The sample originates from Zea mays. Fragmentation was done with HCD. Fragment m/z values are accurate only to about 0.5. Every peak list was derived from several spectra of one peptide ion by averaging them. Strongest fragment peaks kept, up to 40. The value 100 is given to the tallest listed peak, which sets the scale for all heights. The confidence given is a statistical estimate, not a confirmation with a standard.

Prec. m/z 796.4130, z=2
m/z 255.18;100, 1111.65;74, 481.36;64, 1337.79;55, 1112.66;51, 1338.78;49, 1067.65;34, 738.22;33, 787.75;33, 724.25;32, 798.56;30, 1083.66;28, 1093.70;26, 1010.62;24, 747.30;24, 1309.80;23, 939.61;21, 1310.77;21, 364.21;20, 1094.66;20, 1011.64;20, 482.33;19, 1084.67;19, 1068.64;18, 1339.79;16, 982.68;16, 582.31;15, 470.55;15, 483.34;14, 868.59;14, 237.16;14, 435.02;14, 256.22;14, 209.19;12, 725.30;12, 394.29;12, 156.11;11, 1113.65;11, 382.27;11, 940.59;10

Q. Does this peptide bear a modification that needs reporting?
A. Modifications to report: none.

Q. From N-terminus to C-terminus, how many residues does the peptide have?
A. 15 residues in total.

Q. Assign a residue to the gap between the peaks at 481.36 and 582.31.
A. Spacing 100.95 -> threonine (T), residue mass 101.05.

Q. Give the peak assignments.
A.
255.18: y2
1111.65: b11
481.36: y4
1337.79: b13
1112.66: b11 M+1
1338.78: b13 M+1
738.22: b14++
787.75: precursor-H2O++
724.25: y7
1083.66: a11
1093.70: b11-H2O
1010.62: b10
1309.80: a13
939.61: b9
1011.64: b10 M+1
482.33: y4 M+1
582.31: y5
470.55: b9++
483.34: b4
868.59: b8
237.16: y2-H2O
435.02: b8++
725.30: y7 M+1
940.59: b9 M+1

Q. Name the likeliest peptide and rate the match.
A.
1. RNVIQADAAATPEHV - 0.99

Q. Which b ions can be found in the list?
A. b4, b8, b9, b10, b11, b13 and b14.

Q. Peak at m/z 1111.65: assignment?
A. The peak at m/z 1111.65 is the ion b11, which here means the first 11 residues (RNVIQADAAAT), charge 1+.

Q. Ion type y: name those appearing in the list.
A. y2, y4, y5 and y7.